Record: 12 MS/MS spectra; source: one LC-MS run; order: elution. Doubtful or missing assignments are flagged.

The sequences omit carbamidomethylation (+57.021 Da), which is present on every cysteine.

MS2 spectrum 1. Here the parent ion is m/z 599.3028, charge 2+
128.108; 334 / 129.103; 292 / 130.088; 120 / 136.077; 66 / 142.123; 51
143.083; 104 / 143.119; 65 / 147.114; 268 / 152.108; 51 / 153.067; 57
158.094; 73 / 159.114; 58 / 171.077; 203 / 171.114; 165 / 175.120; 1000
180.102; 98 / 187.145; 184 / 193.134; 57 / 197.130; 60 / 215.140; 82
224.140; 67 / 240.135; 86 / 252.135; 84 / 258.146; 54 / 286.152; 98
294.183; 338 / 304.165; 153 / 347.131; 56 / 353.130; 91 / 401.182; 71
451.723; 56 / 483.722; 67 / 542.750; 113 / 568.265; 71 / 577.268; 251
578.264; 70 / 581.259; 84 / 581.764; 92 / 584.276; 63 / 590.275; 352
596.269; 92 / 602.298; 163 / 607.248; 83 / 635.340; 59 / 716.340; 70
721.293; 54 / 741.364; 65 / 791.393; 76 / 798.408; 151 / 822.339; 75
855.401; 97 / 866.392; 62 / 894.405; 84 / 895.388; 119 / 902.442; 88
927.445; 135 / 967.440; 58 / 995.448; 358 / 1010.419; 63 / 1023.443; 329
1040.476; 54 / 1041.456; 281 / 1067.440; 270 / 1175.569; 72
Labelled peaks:
- y1, 147.114
- y2, 294.183
- y6, 741.364
- y7, 855.401
- b2, 215.140
- y1-H2O, 129.103
- y1-NH3, 130.088
- y8-NH3 2+, 483.722
- b2-H2O, 197.130
- a2, 187.145
Peptide call: LTQNGKM[Oxidation]DFK
Assignment confidence: 0.99
Elemental formula: C51H84N14O17S
Cleavages seen: 5 of 9

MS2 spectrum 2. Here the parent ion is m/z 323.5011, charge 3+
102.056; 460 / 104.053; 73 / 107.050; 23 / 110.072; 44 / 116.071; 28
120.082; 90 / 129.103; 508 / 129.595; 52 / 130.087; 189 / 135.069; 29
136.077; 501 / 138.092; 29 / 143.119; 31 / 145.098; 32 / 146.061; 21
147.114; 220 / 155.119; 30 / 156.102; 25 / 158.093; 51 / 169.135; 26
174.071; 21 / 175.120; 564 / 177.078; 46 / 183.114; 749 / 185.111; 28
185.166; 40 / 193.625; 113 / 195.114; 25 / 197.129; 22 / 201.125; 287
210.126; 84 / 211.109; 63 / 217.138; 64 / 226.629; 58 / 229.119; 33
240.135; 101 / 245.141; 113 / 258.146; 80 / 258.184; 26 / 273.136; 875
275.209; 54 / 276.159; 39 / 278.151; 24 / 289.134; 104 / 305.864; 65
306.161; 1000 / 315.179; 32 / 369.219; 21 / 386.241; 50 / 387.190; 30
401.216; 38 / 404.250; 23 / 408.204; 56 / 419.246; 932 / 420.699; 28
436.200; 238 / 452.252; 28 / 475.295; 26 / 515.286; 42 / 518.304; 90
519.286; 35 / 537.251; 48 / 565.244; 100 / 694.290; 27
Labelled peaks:
- y1, 175.120
- y3, 419.246
- y3 2+, 210.126
- y6 2+, 420.699
- b2, 258.146
- b3 2+, 211.109
- y1-NH3, 158.093
- b2-H2O, 240.135
- immonium E, 102.056
- immonium M, 104.053
- immonium Y, 136.077
Peptide call: KEYEMLR
Assignment confidence: 0.55
Alternative assignments: KEYELMR [0.25]
Two adjacent residues could be the other way round.

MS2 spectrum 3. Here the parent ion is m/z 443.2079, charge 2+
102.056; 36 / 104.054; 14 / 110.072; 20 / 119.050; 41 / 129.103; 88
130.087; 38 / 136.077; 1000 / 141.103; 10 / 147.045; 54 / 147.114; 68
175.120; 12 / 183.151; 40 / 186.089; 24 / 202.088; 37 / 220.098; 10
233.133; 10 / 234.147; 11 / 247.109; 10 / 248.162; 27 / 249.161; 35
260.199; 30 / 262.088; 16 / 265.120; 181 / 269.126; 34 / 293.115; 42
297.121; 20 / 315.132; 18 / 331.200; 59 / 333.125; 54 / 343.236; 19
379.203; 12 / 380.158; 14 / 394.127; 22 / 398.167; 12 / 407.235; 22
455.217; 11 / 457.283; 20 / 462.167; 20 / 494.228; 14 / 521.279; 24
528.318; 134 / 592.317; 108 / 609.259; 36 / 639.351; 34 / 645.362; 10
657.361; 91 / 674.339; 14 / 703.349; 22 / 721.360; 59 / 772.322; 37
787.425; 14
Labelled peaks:
- y1, 147.114
- y2, 248.162
- y3, 379.203
- y4, 494.228
- y5, 609.259
- y6, 772.322
- y1-H2O, 129.103
- y1-NH3, 130.087
- a2, 249.161
- int. YDD, 394.127
- immonium M, 104.054
- immonium Y, 136.077
Peptide call: LYDDMTK
Assignment confidence: 0.99
Elemental formula: C38H60N8O14S
Cleavages seen: 6 of 6

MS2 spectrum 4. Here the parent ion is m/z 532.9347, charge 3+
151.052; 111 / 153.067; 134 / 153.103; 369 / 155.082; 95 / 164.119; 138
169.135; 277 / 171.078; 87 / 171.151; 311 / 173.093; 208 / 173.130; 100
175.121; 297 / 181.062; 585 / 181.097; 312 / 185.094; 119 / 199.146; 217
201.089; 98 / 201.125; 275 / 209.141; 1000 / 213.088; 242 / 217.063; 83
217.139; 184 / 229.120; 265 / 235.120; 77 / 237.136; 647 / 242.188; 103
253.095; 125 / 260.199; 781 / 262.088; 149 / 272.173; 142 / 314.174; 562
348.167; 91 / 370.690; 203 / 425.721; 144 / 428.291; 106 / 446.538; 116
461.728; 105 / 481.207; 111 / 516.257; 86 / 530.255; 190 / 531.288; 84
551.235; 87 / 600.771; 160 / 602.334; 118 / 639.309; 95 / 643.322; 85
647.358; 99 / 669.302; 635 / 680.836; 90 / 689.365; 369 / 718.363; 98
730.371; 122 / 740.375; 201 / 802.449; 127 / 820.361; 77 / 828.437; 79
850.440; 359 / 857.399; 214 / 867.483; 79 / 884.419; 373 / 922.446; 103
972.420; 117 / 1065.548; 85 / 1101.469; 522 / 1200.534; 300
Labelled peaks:
- y2, 260.199
- y11 2+, 680.836
- y12 2+, 730.371
- b2, 237.136
- b4, 481.207
- b8, 922.446
- b8 2+, 461.728
- b9 2+, 530.255
- b11 2+, 669.302
- y2-H2O, 242.188
- b3-H2O, 348.167
- a2, 209.141
Peptide call: HVEDGLRDHYDIK
Assignment confidence: 0.99
Elemental formula: C69H105N21O23
Cleavages seen: 6 of 12

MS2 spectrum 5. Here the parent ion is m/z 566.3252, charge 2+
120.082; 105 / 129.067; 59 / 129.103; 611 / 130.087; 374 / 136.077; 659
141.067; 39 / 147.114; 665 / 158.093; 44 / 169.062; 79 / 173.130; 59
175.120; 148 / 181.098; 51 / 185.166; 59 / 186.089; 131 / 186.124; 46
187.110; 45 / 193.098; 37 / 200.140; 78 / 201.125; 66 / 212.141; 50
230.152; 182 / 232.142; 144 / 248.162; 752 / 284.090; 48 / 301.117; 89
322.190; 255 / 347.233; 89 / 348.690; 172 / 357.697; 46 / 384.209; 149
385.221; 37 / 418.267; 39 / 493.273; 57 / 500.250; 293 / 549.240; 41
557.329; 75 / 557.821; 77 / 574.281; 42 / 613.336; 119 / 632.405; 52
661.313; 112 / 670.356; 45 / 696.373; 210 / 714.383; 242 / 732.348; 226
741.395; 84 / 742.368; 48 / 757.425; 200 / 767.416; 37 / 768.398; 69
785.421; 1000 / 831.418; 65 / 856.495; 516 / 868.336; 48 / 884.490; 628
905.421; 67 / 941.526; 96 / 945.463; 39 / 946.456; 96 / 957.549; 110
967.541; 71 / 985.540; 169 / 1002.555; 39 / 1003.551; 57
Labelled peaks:
- y1, 147.114
- y2, 248.162
- y3, 347.233
- y4, 418.267
- y6, 632.405
- b3, 385.221
- b4, 500.250
- b5, 613.336
- b6, 714.383
- b6 2+, 357.697
- b7, 785.421
- b8, 884.490
- b9, 985.540
- b9 2+, 493.273
- y1-H2O, 129.103
- y1-NH3, 130.087
- y2-H2O, 230.152
- b6-H2O, 696.373
- b6-H2O 2+, 348.690
- b7-H2O, 767.416
- b7-NH3, 768.398
- b7-H2O 2+, 384.209
- a7, 757.425
- a8, 856.495
- a9, 957.549
- int. VT-CO, 173.130
- int. VT, 201.125
Peptide call: RVEDLTAVTK
Assignment confidence: 0.99
Elemental formula: C48H86N14O17
Cleavages seen: 7 of 9

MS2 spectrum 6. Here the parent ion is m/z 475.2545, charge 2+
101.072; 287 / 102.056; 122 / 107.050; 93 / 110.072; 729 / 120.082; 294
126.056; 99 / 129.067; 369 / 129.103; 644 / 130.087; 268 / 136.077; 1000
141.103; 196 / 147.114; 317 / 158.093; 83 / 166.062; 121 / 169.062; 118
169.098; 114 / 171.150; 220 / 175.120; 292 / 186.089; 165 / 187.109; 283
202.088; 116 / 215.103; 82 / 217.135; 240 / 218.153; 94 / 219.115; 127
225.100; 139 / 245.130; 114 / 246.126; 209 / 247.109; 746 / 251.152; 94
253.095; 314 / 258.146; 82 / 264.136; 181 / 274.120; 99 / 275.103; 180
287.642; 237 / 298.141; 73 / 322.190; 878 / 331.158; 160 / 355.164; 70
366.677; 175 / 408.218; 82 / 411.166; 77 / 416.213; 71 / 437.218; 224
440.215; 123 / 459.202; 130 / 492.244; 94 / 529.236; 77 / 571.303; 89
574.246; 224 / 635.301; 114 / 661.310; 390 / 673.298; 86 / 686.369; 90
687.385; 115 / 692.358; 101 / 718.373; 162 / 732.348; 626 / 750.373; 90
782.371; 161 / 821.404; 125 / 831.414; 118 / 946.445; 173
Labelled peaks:
- y1, 175.120
- y2, 322.190
- y5, 692.358
- y6, 821.404
- b2, 258.146
- y1-NH3, 158.093
- immonium E, 102.056
- immonium F, 120.082
Peptide call: KECIPFR
Assignment confidence: 0.90
Elemental formula: C42H68N12O11S
Cleavages seen: 4 of 6
Likely interfering peptide: QYGQNVASHDFR, 3+, precursor 474.56. Ions: y3 437.218, y5 661.310, y6 732.348, y7 831.414

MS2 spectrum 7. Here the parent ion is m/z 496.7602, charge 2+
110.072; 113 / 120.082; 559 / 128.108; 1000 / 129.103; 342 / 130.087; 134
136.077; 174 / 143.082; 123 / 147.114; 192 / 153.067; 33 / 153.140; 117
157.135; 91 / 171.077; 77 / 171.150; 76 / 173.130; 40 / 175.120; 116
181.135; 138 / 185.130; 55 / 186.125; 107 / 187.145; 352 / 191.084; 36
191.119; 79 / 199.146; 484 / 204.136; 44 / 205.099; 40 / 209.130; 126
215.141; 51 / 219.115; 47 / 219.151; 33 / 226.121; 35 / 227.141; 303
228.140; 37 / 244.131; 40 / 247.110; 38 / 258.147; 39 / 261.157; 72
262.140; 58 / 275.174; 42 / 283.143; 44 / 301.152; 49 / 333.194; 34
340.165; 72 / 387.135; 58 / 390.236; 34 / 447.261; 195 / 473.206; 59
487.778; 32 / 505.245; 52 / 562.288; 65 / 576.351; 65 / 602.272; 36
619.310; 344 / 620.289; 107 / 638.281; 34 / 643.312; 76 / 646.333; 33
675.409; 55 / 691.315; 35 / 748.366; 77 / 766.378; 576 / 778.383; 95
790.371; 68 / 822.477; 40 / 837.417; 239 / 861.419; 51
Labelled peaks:
- y1, 147.114
- y2, 261.157
- y7, 778.383
- b2, 215.141
- y1-H2O, 129.103
- y1-NH3, 130.087
- y2-NH3, 244.131
- y6-NH3, 646.333
- a2, 187.145
Peptide call: TLDAMSINK
Assignment confidence: 0.90
Elemental formula: C41H73N11O15S
Cleavages seen: 3 of 8

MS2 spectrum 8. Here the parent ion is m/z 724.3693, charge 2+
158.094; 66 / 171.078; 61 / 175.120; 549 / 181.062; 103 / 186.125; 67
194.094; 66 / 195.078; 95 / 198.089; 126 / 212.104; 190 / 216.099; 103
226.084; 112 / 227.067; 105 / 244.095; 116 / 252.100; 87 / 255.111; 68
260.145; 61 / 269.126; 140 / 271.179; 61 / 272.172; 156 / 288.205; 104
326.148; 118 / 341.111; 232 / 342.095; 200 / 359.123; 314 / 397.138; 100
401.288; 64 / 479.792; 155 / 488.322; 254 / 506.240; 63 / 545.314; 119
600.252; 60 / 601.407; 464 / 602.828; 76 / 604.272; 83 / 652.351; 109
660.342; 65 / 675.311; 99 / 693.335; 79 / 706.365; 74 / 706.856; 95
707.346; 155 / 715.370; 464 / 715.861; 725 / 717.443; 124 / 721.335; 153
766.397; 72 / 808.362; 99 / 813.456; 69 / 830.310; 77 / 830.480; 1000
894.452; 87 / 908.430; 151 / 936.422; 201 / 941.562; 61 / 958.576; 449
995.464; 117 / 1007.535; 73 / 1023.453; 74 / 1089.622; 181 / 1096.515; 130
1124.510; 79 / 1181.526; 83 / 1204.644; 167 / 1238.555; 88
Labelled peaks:
- y1, 175.120
- y2, 288.205
- y3, 401.288
- y4, 488.322
- y5, 601.407
- y7, 830.480
- y8, 958.576
- y8 2+, 479.792
- y9, 1089.622
- y9 2+, 545.314
- y10, 1204.644
- y10 2+, 602.828
- y11 2+, 660.342
- b2, 244.095
- b3, 359.123
- y1-NH3, 158.094
- y2-NH3, 271.179
- y7-NH3, 813.456
- b2-H2O, 226.084
- b2-NH3, 227.067
- b3-H2O, 341.111
- b3-NH3, 342.095
- b5-H2O, 600.252
- b7-NH3, 830.310
- a2, 216.099
- precursor-H2O 2+, 715.370
- precursor-NH3 2+, 715.861
- int. MK, 260.145
Peptide call: QDDMKNDLSLLR
Assignment confidence: 0.99
Elemental formula: C59H102N18O22S
Cleavages seen: 10 of 11

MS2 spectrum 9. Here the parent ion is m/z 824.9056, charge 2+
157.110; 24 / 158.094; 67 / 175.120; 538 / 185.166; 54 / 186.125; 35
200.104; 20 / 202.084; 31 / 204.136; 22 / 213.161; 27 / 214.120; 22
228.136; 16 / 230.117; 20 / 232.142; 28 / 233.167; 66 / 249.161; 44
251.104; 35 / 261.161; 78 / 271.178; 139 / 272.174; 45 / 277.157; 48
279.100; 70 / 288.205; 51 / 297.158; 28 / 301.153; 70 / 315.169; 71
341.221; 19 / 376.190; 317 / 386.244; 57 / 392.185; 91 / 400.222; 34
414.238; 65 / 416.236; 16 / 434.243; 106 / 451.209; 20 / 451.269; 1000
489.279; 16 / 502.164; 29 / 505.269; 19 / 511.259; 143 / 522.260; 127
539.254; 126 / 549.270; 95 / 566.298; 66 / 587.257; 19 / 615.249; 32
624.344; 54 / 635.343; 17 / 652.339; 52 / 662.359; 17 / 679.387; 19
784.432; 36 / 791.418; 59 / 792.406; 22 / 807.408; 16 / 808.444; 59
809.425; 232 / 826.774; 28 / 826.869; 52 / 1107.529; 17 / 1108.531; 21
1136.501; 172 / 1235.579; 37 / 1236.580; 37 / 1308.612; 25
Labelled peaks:
- y4, 522.260
- y5, 635.343
- y9, 1136.501
- y10, 1235.579
- b3, 315.169
- b4, 414.238
- b3-H2O, 297.158
- a4, 386.244
- y10 isotope, 1236.580
Peptide call: ISNVVPCDELPYDK
Assignment confidence: 0.90
Elemental formula: C72H113N17O25S
Cleavages seen: 5 of 13

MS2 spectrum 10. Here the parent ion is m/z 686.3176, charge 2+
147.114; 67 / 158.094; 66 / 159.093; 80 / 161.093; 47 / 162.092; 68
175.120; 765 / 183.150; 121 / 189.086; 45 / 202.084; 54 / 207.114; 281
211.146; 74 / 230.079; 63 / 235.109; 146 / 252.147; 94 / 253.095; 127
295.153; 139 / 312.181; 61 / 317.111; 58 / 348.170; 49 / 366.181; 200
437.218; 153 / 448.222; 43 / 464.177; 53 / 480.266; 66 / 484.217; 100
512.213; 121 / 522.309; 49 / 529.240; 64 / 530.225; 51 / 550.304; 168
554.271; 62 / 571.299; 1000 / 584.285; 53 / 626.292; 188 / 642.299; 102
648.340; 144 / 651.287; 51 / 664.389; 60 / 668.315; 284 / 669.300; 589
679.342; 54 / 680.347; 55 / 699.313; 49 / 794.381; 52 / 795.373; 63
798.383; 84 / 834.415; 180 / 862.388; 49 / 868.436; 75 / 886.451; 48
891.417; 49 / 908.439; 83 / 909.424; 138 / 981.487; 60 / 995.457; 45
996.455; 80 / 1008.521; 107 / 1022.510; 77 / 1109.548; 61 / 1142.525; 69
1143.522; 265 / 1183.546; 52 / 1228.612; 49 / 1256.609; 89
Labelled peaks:
- y1, 175.120
- y4, 448.222
- y6, 648.340
- y7, 834.415
- y8, 981.487
- y10, 1183.546
- b2, 189.086
- y1-NH3, 158.094
- a2, 161.093
- immonium W, 159.093
Peptide call: TSDSFWSLSEGR
Assignment confidence: 0.99
Elemental formula: C59H86N16O22
Cleavages seen: 6 of 11

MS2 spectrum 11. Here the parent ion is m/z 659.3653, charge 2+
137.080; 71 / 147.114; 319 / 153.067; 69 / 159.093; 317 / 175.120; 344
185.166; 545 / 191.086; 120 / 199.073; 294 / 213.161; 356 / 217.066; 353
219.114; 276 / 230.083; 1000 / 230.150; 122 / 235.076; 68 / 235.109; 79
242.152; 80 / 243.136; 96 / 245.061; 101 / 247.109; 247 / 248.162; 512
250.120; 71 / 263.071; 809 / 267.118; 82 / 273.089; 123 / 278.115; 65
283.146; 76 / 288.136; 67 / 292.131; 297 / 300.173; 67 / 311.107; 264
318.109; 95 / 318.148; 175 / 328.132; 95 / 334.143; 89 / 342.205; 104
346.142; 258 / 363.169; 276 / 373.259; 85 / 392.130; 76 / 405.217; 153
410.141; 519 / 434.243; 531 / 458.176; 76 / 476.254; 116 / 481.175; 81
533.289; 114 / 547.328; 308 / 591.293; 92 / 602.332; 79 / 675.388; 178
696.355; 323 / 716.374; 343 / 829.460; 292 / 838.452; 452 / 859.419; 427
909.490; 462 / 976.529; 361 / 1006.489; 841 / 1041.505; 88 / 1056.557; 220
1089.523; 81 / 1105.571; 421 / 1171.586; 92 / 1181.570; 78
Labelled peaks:
- y1, 175.120
- y3, 373.259
- y5, 602.332
- y6, 716.374
- y7, 829.460
- y8, 976.529
- y9, 1105.571
- b2, 213.161
- b3, 342.205
- a2, 185.166
Peptide call: VLEFLNNDVVR
Assignment confidence: 0.99
Elemental formula: C59H96N16O18
Cleavages seen: 7 of 10

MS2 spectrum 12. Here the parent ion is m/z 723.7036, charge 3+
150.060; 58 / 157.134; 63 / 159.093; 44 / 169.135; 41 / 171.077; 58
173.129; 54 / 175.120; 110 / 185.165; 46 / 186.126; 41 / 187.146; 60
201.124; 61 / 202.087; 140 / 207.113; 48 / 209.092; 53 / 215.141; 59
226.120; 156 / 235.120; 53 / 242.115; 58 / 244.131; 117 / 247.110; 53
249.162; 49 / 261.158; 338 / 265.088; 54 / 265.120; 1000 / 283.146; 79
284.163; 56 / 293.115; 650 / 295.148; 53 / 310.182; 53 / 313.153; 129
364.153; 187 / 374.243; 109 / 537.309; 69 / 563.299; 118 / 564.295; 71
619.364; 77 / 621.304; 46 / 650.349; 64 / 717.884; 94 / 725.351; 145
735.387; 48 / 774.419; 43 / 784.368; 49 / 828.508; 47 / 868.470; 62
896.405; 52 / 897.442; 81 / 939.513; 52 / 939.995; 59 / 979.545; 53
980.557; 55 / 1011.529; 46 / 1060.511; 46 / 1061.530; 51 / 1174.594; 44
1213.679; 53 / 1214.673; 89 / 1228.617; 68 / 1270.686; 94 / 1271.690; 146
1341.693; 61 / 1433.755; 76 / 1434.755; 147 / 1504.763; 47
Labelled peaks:
- y2, 261.158
- y3, 374.243
- y4, 537.309
- y8, 979.545
- y11, 1270.686
- y12, 1433.755
- b2, 293.115
- b3, 364.153
- y2-NH3, 244.131
- a2, 265.120
- int. TI-CO, 187.146
- int. TI, 215.141
- int. PH, 235.120
- y11 isotope, 1271.690
Peptide call: YEAASTIYGPHTLDIYLNK
Assignment confidence: 0.99
Elemental formula: C100H149N23O31
Cleavages seen: 8 of 18

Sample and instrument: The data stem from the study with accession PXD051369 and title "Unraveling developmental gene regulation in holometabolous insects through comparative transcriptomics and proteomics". The sample was obtained from Bombyx mori. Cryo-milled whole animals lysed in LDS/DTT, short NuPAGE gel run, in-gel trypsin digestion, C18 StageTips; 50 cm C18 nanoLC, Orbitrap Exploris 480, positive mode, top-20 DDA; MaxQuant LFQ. Cleaved with trypsin. Fragmentation: HCD; instrument: Orbitrap Exploris 480.